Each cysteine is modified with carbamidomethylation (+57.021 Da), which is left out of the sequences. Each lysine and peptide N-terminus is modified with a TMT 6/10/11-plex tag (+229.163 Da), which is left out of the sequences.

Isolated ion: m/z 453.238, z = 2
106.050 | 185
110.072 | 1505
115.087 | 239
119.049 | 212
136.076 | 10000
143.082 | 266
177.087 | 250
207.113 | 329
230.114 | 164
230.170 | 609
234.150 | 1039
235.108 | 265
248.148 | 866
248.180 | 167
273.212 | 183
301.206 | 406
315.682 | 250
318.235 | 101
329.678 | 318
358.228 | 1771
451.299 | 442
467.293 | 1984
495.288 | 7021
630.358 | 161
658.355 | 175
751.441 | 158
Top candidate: AGHYAAS
Posterior probability: 99%
Lower-ranked matches: n/a
Modified residues: only the fixed ones; Elemental formula: C37[13C]4H61N10[15N]O12; Intensity explained: 89%; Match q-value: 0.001; Precursor neutral mass: 904.461 Da; Cleavage: one end was not made by the enzyme
Ion assignments: 106.050 (y1) | 177.087 (y2) | 301.206 (b1) | 358.228 (b2) | 495.288 (b3) | 658.355 (b4) | 329.678 (b4(2+)) | 230.114 (y3-H2O) | 273.212 (a1) | 467.293 (a3) | 630.358 (a4) | 115.087 (internal AA-CO) | 143.082 (internal AA) | 207.113 (internal YA-CO) | 235.108 (internal YA) | 110.072 (imm H) | 136.076 (imm Y) | 230.170 (whole tag)

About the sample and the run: This one is from Homo sapiens. The peptides result from digestion with trypsin.